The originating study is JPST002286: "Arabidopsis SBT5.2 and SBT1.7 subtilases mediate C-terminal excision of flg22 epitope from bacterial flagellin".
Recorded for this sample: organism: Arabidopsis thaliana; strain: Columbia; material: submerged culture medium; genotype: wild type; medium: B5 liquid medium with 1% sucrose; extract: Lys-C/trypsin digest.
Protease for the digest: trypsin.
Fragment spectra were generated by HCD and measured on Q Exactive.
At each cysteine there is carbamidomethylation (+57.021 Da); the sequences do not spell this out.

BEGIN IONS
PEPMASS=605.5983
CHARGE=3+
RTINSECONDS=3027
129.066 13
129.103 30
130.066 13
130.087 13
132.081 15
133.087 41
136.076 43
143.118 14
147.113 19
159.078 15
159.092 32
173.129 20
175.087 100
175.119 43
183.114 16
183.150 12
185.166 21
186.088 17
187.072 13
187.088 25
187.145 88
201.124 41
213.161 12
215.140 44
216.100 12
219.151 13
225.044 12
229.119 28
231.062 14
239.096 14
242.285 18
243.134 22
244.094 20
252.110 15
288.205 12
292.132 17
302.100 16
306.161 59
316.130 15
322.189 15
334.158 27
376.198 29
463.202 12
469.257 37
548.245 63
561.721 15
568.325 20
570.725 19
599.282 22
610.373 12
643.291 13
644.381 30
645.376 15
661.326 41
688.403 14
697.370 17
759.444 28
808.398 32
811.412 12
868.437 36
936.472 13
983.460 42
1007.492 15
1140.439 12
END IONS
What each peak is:
mz,ion
159.08,y2-H2O
159.09,imm. W
306.16,a2
334.16,b2
463.20,b3
561.72,y10-H2O++
570.73,y10++
599.28,y6
1140.44,y10
Peptide: FWEVICDEHGIDHTG
P(correct): 0.60
Not ruled out: something unlisted, probability 0.40